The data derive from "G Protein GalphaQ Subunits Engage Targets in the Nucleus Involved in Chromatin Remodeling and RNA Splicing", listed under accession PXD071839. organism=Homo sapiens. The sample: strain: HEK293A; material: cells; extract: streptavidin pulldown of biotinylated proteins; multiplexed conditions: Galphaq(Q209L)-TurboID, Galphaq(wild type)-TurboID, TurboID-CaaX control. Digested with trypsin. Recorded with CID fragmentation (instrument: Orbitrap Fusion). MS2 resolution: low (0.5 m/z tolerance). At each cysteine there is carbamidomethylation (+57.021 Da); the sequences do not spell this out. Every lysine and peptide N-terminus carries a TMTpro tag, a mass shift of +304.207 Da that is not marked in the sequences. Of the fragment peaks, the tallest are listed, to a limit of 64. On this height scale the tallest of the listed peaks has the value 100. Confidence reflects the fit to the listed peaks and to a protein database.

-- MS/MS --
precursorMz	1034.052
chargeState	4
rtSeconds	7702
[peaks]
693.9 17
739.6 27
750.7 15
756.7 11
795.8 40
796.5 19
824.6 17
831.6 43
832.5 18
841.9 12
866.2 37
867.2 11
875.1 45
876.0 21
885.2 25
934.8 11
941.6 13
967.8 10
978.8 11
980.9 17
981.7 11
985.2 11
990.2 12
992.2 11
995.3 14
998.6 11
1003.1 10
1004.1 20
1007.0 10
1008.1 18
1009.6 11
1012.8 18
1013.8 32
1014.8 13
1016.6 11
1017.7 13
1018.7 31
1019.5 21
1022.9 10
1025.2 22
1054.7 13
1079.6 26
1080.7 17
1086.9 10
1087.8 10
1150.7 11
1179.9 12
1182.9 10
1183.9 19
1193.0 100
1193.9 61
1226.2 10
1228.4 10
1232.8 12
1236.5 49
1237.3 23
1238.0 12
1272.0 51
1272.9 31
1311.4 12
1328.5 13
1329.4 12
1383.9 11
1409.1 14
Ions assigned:
824.6: y4
1079.6: y7
1013.8: y14^2
1193.0: y17^2
1236.5: y18^2
1272.0: y19^2
1409.1: y21^2
739.6: b10^2
831.6: b12^2
875.1: b13^2
1054.7: b16^2
795.8: b11^2 or y17^3
1080.7: y7 M+1
Ranked matches: {"LHEPYASSQCIASPN[Deamidated]FGTVSGLKPASMLEK": "uncertain", "LHEPYASSQCIASPNFGTVSGLKPASMLEK picked at isotope +1": "outside chance", "LHEPYASSQ[Deamidated]CIASPNFGTVSGLKPASMLEK": "outside chance"}
From protein: Centriolar coiled-coil protein of 110 kDa (CCP110, O43303)
Taxon: Homo sapiens